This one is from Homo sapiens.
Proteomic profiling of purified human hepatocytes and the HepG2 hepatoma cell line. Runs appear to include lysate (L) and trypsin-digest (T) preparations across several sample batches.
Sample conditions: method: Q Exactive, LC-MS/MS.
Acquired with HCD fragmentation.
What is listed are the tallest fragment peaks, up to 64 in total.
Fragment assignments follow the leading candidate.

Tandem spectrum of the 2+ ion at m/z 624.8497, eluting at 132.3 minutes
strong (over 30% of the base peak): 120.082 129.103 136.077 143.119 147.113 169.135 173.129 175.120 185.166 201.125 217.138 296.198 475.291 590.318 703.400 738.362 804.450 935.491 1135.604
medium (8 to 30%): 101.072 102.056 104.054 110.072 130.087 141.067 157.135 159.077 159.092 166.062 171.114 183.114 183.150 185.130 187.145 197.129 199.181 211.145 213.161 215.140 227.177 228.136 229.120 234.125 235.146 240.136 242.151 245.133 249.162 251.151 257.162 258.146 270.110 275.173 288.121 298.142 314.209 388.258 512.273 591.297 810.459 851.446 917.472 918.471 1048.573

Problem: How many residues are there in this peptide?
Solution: Its length is 11 residues.

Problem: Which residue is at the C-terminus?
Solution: K (lysine).

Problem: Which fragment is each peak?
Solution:
ion	m/z
y(1)+	147.113
y(2)+	275.173
y(3)+	388.258
y(4)+	475.291
y(5)+	590.318
y(6)+	703.400
y(7)+	804.450
y(8)+	935.491
y(9)+	1048.573
y(10)+	1135.604
b(2)+	201.125
b(3)+	314.209
y(1)-H2O+	129.103
y(1)-NH3+	130.087
y(2)-H2O+	257.162
y(2)-NH3+	258.146
y(8)-H2O+	917.472
y(8)-NH3+	918.471
b(2)-H2O+	183.114
b(3)-H2O+	296.198
a(2)+	173.129
internal TL-CO	187.145
internal TL-H2O	197.129
internal TL	215.140
internal LM-CO	217.138
internal LD	229.120
internal LQ	242.151
internal LM	245.133
Imm-Q	101.072
Imm-M	104.054

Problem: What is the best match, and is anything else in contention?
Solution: ISLMTLDSLQK
Certainty: confident

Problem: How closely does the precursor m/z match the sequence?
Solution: The calculated value is m/z 624.8470, and the resulting error is +4.3 ppm.

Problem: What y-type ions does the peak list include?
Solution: y1, y2, y3, y4, y5, y6, y7, y8, y9 and y10.

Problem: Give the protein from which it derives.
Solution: Cytochrome P450 4F2 (CYP4F2, P78329), residues 195 to 205; it is shared, with other genes numbering 5.

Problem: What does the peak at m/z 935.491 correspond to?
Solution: The ion observed at m/z 935.491 is y(8)+. It represents the last 8 residues (MTLDSLQK), charge 1+.